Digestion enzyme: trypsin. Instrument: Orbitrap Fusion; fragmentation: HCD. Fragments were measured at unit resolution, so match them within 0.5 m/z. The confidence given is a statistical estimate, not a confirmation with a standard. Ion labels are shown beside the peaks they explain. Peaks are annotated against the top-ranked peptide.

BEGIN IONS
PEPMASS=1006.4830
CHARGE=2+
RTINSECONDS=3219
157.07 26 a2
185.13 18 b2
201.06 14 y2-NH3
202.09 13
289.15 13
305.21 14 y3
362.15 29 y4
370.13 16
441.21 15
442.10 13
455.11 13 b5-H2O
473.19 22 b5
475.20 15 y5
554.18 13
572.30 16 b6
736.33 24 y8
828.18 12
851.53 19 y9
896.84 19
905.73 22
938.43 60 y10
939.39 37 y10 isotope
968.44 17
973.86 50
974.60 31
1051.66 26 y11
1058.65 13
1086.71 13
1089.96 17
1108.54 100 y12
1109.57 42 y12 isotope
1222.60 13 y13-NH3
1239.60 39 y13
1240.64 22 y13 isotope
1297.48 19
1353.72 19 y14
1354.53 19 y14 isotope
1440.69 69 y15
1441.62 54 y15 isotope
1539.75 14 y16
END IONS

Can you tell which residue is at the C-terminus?
It is lysine (K).

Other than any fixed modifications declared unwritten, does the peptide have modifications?
No modifications to list.

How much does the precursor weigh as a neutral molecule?
It is 2010.951 Da, since (m/z − 1.00728) × 2 gives that value.

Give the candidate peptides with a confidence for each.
{"ALSNSVSNMGLSDSSSLGSAK": "99%"}